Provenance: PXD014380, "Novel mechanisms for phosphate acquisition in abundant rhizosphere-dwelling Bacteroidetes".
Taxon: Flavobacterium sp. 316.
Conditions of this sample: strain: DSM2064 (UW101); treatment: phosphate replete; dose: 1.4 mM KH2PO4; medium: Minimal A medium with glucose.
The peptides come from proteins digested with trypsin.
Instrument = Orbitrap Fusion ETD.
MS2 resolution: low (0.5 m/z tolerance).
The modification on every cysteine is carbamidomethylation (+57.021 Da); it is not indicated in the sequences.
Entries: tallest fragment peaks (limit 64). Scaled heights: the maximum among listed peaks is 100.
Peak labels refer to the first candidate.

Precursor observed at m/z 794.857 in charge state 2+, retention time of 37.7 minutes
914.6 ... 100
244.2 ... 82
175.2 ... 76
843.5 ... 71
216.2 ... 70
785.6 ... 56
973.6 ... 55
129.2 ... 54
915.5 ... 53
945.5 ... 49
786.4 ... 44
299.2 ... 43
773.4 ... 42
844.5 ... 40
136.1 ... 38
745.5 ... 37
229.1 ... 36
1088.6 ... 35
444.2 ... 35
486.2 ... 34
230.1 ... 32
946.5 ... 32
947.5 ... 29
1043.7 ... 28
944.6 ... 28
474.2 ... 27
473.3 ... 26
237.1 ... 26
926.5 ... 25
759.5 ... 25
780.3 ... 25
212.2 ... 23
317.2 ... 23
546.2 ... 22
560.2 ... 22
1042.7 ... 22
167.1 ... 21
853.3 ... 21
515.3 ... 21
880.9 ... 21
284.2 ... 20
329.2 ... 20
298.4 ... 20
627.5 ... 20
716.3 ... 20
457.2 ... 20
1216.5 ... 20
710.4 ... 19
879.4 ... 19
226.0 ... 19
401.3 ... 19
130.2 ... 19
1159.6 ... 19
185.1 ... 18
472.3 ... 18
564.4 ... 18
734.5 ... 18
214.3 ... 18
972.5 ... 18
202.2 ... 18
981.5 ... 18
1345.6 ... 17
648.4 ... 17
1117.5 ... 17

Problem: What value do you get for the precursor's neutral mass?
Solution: 1587.699 Da; that is (m/z − 1.00728) times 2.

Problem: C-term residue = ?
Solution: It is lysine (K).

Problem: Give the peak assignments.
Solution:
284.2 y2
444.2 y3
773.4 y6
973.6 y8
1088.6 y9
1159.6 y10
1216.5 y11
1345.6 y12
244.2 b2
129.2 y1-H2O
216.2 a2
473.3 a5
1117.5 a11
785.6 precursor-H2O(2+)

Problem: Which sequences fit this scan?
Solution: GWEGADSITIDCHK
Match probability: 0.99
Other possibilities: -

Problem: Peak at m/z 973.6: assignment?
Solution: Peak m/z 973.6 -> y8: the last 8 residues (SITIDCHK), charge 1+.

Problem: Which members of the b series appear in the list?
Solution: b2.

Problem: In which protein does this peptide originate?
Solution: Glutamate or tyrosine decarboxylase (ddc, A0AAC9CYF5, Flavobacterium anhuiense), residues 282 to 295.